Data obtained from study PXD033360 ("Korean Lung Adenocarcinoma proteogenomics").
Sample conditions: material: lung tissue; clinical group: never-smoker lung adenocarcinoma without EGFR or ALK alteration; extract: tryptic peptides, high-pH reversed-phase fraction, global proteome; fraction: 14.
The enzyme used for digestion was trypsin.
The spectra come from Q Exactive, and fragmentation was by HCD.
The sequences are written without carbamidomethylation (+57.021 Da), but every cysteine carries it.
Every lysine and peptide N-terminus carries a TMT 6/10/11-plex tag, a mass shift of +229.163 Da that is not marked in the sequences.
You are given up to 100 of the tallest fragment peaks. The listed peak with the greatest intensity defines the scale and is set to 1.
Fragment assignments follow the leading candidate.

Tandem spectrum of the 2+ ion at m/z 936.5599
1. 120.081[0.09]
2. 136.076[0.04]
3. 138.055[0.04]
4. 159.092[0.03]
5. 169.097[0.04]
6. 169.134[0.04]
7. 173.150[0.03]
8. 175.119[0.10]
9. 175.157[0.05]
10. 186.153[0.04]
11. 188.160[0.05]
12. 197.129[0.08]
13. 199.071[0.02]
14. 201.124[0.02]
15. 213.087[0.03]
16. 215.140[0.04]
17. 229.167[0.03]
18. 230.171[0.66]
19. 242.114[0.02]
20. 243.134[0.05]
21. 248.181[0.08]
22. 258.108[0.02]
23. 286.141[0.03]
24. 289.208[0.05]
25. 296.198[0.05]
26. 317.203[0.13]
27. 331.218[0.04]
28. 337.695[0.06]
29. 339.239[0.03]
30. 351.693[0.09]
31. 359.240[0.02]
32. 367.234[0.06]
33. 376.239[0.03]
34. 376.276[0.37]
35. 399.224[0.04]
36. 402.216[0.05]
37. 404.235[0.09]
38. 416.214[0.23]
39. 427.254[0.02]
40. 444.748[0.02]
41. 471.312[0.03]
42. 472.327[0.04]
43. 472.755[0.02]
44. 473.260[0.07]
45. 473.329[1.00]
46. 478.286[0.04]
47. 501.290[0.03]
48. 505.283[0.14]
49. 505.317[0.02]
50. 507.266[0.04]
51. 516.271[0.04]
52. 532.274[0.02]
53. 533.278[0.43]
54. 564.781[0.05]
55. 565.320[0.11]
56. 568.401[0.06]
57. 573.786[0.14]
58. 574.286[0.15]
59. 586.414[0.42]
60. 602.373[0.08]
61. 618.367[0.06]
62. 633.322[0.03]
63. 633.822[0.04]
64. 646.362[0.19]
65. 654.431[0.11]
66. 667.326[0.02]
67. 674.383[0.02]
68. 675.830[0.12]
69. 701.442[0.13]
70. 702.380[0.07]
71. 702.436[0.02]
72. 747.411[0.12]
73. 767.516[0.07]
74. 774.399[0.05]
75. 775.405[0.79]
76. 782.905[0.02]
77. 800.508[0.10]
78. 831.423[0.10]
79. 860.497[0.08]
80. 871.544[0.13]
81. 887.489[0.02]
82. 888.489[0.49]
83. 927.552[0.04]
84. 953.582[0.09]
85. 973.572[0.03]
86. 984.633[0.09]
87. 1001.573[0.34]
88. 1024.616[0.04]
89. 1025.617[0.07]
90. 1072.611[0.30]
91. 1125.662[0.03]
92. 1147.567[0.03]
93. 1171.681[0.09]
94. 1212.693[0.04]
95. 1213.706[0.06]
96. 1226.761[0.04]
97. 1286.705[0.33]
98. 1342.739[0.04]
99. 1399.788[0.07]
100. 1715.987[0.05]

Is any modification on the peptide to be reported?
No modification to report.

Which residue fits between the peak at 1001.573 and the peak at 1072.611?
The step is 71.038; alanine (A) has residue mass 71.037 and matches it.

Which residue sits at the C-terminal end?
K = lysine.

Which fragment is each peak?
376.276 -> y1 +K | 473.329 -> y2 +P | 586.414 -> y3 +L | 701.442 -> y4 +D | 800.508 -> y5 +V | 871.544 -> y6 +A | 984.633 -> y7 +L | 1226.761 -> y9 +EI | 317.203 -> b1 +S | 404.235 -> b2 +S | 533.278 -> b3 +E | 646.362 -> b4 +I | 775.405 -> b5 +E | 888.489 -> b6 +I | 1001.573 -> b7 +L | 1072.611 -> b8 +A | 1171.681 -> b9 +V | 1286.705 -> b10 +D | 1399.788 -> b11 +L | 568.401 -> y3-H2O | 289.208 -> a1 | 376.239 -> a2 | 505.283 -> a3 | 618.367 -> a4 | 747.411 -> a5 | 860.497 -> a6 | 973.572 -> a7 | 927.552 -> precursor-H2O++ | 215.140 -> int(EI-CO) | 243.134 -> int(EI) | 286.141 -> int(AVD) | 399.224 -> int(LAVD) | 427.254 -> int(EILA) | 230.171 -> cleaved tag

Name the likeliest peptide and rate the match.
SSEIEILAVDLPK (prob. 99%)
Probable co-eluting peptide: TFSHELSDFGLESTAGEIPVVAIR, 3+, precursor 935.49. Ions: 175.119 -> y1 | 359.240 -> y3 | 478.286 -> b2 | 565.320 -> b3 | 654.431 -> y6 | 702.380 -> b4 | 767.516 -> y7 | 831.423 -> b5 | 953.582 -> y9 | 1024.616 -> y10 | 1125.662 -> y11 | 1212.693 -> y12